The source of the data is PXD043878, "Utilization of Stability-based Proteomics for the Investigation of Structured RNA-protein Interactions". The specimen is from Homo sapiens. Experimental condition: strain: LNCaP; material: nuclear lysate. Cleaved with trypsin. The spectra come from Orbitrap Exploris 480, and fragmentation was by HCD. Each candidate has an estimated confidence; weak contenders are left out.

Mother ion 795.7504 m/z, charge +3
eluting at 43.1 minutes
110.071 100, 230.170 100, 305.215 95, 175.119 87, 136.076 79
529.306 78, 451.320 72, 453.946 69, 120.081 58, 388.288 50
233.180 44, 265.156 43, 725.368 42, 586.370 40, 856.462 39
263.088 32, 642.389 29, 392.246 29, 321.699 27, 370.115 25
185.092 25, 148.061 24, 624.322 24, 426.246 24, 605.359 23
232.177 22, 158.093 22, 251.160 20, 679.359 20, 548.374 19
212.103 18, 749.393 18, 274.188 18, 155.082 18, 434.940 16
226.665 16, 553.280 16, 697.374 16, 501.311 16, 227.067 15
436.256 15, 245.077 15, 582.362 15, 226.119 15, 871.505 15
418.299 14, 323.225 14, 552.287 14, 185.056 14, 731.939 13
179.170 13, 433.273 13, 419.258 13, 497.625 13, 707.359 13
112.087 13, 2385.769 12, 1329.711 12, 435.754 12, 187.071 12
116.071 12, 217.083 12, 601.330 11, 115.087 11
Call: [+304.2071]-SHLIDK[+304.2071]GMLTSTTEDE (0.90)
Modifications: a TMTpro tag on the N-terminus and a TMTpro tag on K6
Elemental formula: C89[13C]14H171N21[15N]4O36S
Error: -4.0 ppm
Matched intensity: 28%
Bond coverage: 6 of 15
Protein's organism: Homo sapiens
Assignments: immonium H 110.07; cleaved tag 305.22; b2 529.31; b2++ 265.16; y2 263.09; b3 642.39; b1 392.25; b3++ 321.70; y1 148.06; internal DK[+304.2071]G 605.36; a2 501.31; y2-H2O 245.08; b5++ 435.75